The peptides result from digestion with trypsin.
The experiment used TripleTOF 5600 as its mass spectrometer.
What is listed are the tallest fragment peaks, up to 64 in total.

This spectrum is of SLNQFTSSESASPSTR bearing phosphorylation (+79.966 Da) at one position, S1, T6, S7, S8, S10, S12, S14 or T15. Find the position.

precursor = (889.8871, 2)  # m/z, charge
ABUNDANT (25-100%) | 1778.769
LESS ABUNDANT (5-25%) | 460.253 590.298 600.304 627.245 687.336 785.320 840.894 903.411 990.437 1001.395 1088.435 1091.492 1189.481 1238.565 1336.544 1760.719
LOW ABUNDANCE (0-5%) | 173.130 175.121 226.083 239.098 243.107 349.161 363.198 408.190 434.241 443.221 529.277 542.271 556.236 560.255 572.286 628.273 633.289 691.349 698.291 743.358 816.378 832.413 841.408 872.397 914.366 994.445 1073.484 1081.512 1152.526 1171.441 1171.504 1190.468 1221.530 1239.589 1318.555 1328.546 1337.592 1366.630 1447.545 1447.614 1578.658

The site is S12, that is, SLNQFTSSESAS[Phospho]PSTR. The ion evidence from y5 at 627.245, y6 at 698.291 and b11 at 1152.526 matches a modified S12 and not a modification on S10. Take y3 at 363.198 and y4 at 460.253: this evidence fits S12 and not S14. S12 accounts for y3 at 363.198 and y4 at 460.253, which T15 cannot do.

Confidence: 99%
Assigned peaks:
mz,ion
173.130,a2
175.121,y1
363.198,y3
443.221,b4
460.253,y4
529.277,y5-H3PO4
572.286,b5-H2O
590.298,b5
600.304,y6-H3PO4
627.245,y5
687.336,y7-H3PO4
691.349,b6
698.291,y6
785.320,y7
816.378,y8-H3PO4
840.894,precursor-H3PO4++
903.411,y9-H3PO4
914.366,y8
990.437,y10-H3PO4
994.445,b9
1001.395,y9
1088.435,y10
1091.492,y11-H3PO4
1152.526,b11
1171.441,y11-H2O
1189.481,y11
1221.530,b12-H3PO4
1238.565,y12-H3PO4
1318.555,y12-H2O
1336.544,y12
1366.630,y13-H3PO4
1578.658,y14
1778.769,precursor